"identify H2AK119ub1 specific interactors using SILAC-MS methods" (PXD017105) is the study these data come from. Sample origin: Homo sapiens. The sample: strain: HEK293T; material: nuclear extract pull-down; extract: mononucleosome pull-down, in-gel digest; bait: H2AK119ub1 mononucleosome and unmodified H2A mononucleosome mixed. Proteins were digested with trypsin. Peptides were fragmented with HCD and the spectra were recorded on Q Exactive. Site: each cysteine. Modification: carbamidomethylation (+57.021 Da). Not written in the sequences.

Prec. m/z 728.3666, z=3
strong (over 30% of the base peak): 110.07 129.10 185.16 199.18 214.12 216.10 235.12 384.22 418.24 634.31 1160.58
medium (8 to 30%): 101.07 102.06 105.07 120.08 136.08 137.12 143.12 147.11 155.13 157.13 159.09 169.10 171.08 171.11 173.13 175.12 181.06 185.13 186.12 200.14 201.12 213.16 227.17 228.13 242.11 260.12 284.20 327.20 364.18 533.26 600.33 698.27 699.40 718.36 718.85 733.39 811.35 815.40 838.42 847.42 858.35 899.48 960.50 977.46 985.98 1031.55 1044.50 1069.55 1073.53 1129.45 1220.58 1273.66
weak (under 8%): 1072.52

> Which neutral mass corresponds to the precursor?
Take the m/z, subtract 1.00728, multiply what remains by 3, and you get 2182.078 Da.

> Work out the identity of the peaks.
175.12 y1 +R | 418.24 y4 +AAT | 533.26 y5 +D | 634.31 y6 +T | 733.39 y7 +V | 847.42 y8 +N | 960.50 y9 +L | 1031.55 y10 +A | 1160.58 y11 +E | 1273.66 y12 +I | 985.98 y18 2+ | 213.16 b2 +VI | 327.20 b3 +N | 977.46 y18-NH3 2+ | 185.16 a2 | 102.06 imm. E | 110.07 imm. H

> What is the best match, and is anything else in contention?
{"VINTDTEHIEALNVTDAATR": "99%"}

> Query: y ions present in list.
y1, y4, y5, y6, y7, y8, y9, y10, y11, y12 and y18.